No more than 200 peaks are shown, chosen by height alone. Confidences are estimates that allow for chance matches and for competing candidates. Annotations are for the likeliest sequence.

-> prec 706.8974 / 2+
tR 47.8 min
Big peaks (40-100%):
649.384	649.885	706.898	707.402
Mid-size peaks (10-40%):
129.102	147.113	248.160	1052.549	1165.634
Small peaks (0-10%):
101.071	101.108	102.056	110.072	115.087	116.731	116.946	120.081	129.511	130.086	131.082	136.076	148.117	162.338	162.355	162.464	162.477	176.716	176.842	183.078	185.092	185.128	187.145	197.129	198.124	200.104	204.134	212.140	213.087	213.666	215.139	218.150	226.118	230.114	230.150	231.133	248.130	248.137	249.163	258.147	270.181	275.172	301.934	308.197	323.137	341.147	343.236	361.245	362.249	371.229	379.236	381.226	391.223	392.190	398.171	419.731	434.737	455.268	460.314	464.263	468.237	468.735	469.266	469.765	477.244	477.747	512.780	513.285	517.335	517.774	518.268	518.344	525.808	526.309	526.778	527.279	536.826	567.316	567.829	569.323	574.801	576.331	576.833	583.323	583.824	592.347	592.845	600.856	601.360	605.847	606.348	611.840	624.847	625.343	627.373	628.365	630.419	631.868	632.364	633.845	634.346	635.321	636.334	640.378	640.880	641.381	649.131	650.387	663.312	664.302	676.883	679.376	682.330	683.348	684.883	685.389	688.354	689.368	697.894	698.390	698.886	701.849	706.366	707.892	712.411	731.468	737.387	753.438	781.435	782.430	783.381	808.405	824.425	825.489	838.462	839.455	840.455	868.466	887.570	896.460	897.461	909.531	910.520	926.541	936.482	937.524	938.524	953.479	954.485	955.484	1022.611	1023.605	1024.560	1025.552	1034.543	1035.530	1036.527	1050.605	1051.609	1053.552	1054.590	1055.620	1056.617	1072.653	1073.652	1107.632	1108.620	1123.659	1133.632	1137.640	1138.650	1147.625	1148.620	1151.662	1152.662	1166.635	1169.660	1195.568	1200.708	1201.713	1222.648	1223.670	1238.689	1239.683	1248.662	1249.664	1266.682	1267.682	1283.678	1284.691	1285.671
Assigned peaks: 101.071 = Imm-Q; 101.108 = Imm-K; 129.102 = y1-H2O; 130.086 = y1-NH3; 147.113 = y1; 148.117 = y1 isotope; 185.092 = a2; 187.145 = int. TI-CO; 197.129 = int. TI-H2O; 198.124 = int. PQ-CO; 213.087 = b2; 215.139 = int. TI; 226.118 = int. PQ; 230.150 = y2-H2O; 231.133 = y2-NH3; 248.160 = y2; 249.163 = y2 isotope; 270.181 = int. IGV; 323.137 = b3-H2O; 341.147 = b3; 343.236 = y3-H2O; 361.245 = y3; 362.249 = y3 isotope; 371.229 = int. TIGV; 392.190 = b7++; 398.171 = b4; 460.314 = y4; 468.237 = b9-H2O++; 468.735 = b9-NH3++; 477.244 = b9++; 477.747 = b9++ isotope; 517.335 = y5; 517.774 = b10-H2O++; 518.268 = b10-NH3++; 526.778 = b10++; 527.279 = b10++ isotope; 536.826 = y10++; 574.801 = b11-NH3++; 583.323 = b11++; 583.824 = b11++ isotope; 592.347 = y11-NH3++; 592.845 = y11-NH3++ isotope; 600.856 = y11++; 601.360 = y11++ isotope; 630.419 = y6; 633.845 = b12++; 634.346 = b12++ isotope; 640.378 = y12-H2O++; 640.880 = y12-H2O++ isotope; 641.381 = y12-H2O++ 2nd isotope; 649.384 = y12++; 649.885 = y12++ isotope; 650.387 = y12++ 2nd isotope; 682.330 = b6; 697.894 = prec-H2O++; 698.390 = prec-NH3++; 698.886 = prec-NH3++ isotope; 706.898 = prec++; 707.402 = prec++ isotope; 731.468 = y7; 783.381 = b7; 868.466 = a8; 887.570 = y8; 896.460 = b8; 897.461 = b8 isotope; 953.479 = b9; 954.485 = b9 isotope; 955.484 = b9 2nd isotope; 1024.560 = a10; 1034.543 = b10-H2O; 1035.530 = b10-NH3; 1036.527 = b10-NH3 isotope; 1052.549 = b10; 1053.552 = b10 isotope; 1055.620 = y10-NH3; 1056.617 = y10-NH3 isotope; 1072.653 = y10; 1073.652 = y10 isotope; 1137.640 = a11; 1138.650 = a11 isotope; 1147.625 = b11-H2O; 1148.620 = b11-H2O isotope; 1165.634 = b11; 1166.635 = b11 isotope; 1200.708 = y11; 1201.713 = y11 isotope; 1238.689 = a12; 1239.683 = a12 isotope; 1248.662 = b12-H2O; 1249.664 = b12-H2O isotope; 1266.682 = b12; 1267.682 = b12 isotope
Candidate: DPQGQRTIGVITK
Confidence: 99%
PTMs: none
Calculated monoisotopic mass: 1411.7783 Da
Share of listed intensity explained: 82%
Bonds covered: 12 of 12
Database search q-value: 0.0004
Protein match: Dynamin-1 (Dnm1, P39053)
Organism: Mus musculus
Observed mass: 1411.780 Da
Specificity: one end was not made by the enzyme
Order not fixed by the main ion series: none

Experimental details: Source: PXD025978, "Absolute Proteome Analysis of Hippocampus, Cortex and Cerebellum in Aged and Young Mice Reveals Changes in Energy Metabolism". The specimen is from Mus musculus. The sample: strain: C57BL/10J; extract: SDS lysate, MED FASP LysC and trypsin digest. The enzyme used for digestion was trypsin. Fragmentation was carried out by HCD, with Q Exactive HF as the instrument.